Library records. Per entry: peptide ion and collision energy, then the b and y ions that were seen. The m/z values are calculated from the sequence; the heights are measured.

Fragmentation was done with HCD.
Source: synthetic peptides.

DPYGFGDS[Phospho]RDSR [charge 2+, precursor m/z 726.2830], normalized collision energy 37
175.119: 16 [y1]
213.087: 11 [b2]
262.151: 100 [y2]
376.150: 3 [b3]
377.178: 3 [y3]
433.172: 9 [b4]
637.262: 3 [b6]
700.277: 5 [y5]
1075.388: 4 [b9]

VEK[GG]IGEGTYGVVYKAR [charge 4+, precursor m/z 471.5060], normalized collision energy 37
175.119: 23 [y1]
229.118: 19 [b2]
236.132: 2 [b3²⁺]
246.156: 17 [y2]
269.161: 6 [y4²⁺]
318.695: 14 [y5²⁺]
368.229: 5 [y6²⁺]
374.251: 30 [y3]
396.740: 20 [y7²⁺]
471.256: 20 [b3]
478.272: 22 [y8²⁺]
528.795: 4 [y9²⁺]
537.314: 91 [y4]
557.306: 9 [y10²⁺]
570.302: 1 [b15³⁺]
584.340: 2 [b4]
621.828: 2 [y11²⁺]
636.383: 100 [y5]
650.338: 6 [y12²⁺]
706.880: 2 [y13²⁺]
735.451: 22 [y6]
792.473: 83 [y7]
955.536: 25 [y8]
1056.584: 2 [y9]
1113.605: 5 [y10]
1299.669: 2 [y12]

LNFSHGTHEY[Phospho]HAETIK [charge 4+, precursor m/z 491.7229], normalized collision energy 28
147.113: 54 [y1]
228.134: 37 [b2]
260.197: 10 [y2]
349.695: 3 [y6²⁺]
361.245: 16 [y3]
403.176: 5 [y9³⁺]
471.210: 15 [y7²⁺]
490.287: 11 [y4]
492.202: 64 [b12³⁺]
501.552: 49 [y12³⁺]
530.563: 65 [y13³⁺]
535.731: 16 [y8²⁺]
561.324: 21 [y5]
579.586: 100 [y14³⁺]
604.261: 13 [y9²⁺]
617.600: 93 [y15³⁺]
683.295: 58 [y11²⁺]
698.383: 12 [y6]
751.825: 34 [y12²⁺]
795.341: 69 [y13²⁺]
852.844: 4 [b14²⁺]
941.413: 6 [y7]

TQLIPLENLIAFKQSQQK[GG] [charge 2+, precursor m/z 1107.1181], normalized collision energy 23
230.114: 9 [b2]
261.156: 7 [y1]
343.198: 46 [b3]
389.214: 10 [y2]
456.282: 41 [b4]
517.273: 2 [y3]
553.334: 2 [b5]
604.305: 6 [y4]
666.419: 2 [b6]
732.363: 5 [y5]
795.461: 5 [b7]
860.458: 17 [y6]
879.481: 100 [y14²⁺]
909.504: 2 [b8]
936.023: 18 [y15²⁺]
977.044: 10 [b17²⁺]
992.565: 14 [y16²⁺]
1007.527: 13 [y7]
1022.588: 12 [b9]
1078.564: 33 [y8]
1135.672: 14 [b10]
1191.648: 11 [y9]
1206.709: 7 [b11]
1304.732: 4 [y10]
1353.778: 9 [b12]
1418.775: 8 [y11]
1481.873: 2 [b13]
1547.818: 4 [y12]
1609.931: 2 [b14]
1757.954: 48 [y14]
1825.022: 3 [b16]

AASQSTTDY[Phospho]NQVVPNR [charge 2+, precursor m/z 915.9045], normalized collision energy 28
143.081: 3 [b2]
175.119: 4 [y1]
230.114: 2 [b3]
289.162: 1 [y2]
358.172: 3 [b4]
386.215: 100 [y3]
445.204: 4 [b5]
485.283: 28 [y4]
546.252: 2 [b6]
584.352: 6 [y5]
712.410: 3 [y6]
762.326: 2 [b8]
826.453: 4 [y7]
1005.356: 1 [b9]
1069.483: 6 [y8]
1119.399: 1 [b10]
1184.510: 11 [y9]
1247.458: 3 [b11]
1285.557: 19 [y10]
1346.526: 4 [b12]
1386.605: 12 [y11]
1445.594: 4 [b13]
1473.637: 14 [y12]

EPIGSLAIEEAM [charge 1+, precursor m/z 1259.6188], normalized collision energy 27
484.240: 8 [b5]
597.324: 37 [b6]
668.361: 100 [b7]
781.445: 97 [b8]
910.488: 63 [b9]
1039.531: 42 [b10]
1110.568: 47 [b11]

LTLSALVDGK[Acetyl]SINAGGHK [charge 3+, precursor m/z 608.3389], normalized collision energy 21
215.139: 21 [b2]
415.255: 1 [b4]
486.292: 2 [b5]
505.773: 3 [y10²⁺]
563.286: 6 [y11²⁺]
612.820: 11 [y12²⁺]
669.362: 19 [y13²⁺]
704.881: 21 [y14²⁺]
748.397: 60 [y15²⁺]
783.411: 4 [y8]
804.939: 100 [y16²⁺]
855.463: 25 [y17²⁺]
1010.538: 1 [y10]
1125.565: 2 [y11]